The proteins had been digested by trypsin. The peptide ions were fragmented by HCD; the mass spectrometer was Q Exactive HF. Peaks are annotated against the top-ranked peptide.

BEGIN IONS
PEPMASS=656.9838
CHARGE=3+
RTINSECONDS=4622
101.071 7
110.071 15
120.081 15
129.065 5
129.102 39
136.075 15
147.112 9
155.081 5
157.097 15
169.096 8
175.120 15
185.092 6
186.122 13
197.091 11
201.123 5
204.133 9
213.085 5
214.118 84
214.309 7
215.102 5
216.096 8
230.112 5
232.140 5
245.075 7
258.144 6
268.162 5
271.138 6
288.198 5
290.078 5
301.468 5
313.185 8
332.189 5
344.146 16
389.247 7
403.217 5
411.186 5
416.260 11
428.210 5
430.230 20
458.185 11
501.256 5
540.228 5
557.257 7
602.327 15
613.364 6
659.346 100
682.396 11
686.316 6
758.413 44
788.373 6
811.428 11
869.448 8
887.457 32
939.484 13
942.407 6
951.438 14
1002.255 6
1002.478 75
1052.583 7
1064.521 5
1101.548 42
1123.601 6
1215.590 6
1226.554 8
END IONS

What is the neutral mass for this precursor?
1967.930 Da. Working: subtract the proton mass 1.00728 from the m/z, then multiply by 3.

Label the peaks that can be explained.
157.097 (a2), 175.120 (y1), 110.071 (imm(H)), 939.484 (y8), 186.122 (y3-H2O 2+), 811.428 (y7), 458.185 (b5), 682.396 (y6), 313.185 (y5 2+), 1052.583 (y9), 389.247 (y3), 101.071 (imm(Q)), 1123.601 (y10), 185.092 (b2), 288.198 (y2)

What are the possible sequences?
SPDGTC[Carbamidomethyl]EVALQEGHVTLR, confident, 99%
Further peaks fit a co-eluting peptide: VNVDEVGGEALGR, charge 2, m/z 657.83; its peaks: 214.118 (b2), 232.140 (y2), 416.260 (y4), 428.210 (b4), 659.346 (y7), 758.413 (y8), 887.457 (y9), 1002.478 (y10), 1101.548 (y11), 1215.590 (y12)